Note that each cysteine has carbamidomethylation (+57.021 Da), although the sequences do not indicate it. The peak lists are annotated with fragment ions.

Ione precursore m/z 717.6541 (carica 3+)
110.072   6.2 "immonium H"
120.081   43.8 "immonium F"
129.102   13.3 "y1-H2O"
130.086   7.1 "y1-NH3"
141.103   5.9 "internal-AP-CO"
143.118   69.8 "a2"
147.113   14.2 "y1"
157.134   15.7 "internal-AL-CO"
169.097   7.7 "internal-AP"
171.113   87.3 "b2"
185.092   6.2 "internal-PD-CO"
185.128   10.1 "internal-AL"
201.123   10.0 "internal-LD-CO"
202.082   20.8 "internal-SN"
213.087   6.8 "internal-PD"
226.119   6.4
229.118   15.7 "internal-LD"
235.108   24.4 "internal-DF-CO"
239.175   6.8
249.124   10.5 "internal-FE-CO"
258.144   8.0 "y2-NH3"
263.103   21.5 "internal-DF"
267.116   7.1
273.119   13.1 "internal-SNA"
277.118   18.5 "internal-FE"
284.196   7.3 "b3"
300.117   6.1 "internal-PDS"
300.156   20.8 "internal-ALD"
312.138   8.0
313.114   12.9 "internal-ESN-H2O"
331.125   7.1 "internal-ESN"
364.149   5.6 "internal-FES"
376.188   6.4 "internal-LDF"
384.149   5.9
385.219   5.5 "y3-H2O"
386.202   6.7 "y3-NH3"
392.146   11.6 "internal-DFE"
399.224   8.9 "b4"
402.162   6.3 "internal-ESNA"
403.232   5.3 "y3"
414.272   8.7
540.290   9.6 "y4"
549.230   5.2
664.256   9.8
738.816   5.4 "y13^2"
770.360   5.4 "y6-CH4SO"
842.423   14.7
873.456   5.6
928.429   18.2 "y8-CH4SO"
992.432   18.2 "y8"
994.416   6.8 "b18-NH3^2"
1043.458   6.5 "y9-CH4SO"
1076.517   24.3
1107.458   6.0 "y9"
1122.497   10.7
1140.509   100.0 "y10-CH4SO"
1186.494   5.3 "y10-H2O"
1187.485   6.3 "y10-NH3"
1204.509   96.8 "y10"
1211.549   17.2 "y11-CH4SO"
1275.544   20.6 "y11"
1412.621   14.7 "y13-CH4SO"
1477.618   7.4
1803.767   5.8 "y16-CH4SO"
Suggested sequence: VALDFESNAPDSAM[Oxidation]M[Oxidation]HQQK (0.99)
Molecular formula: C89H139N25O33S2; Monoisotopic mass: 2149.9409 Da; Precursor mass error: -0.2 ppm; Intensity explained: 88%; Protein: Caspase-1 (P89116); Precursor neutral mass: 2149.940 Da; Stretches of unproven order: V1-A2, F5-E6, S7-N8, S12-M15

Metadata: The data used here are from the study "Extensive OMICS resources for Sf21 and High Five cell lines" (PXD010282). The study's record names Spodoptera frugiperda and Trichoplusia ni. Digestion was done with trypsin. Fragments with a clear isotope pattern were recalculated as singly charged ions.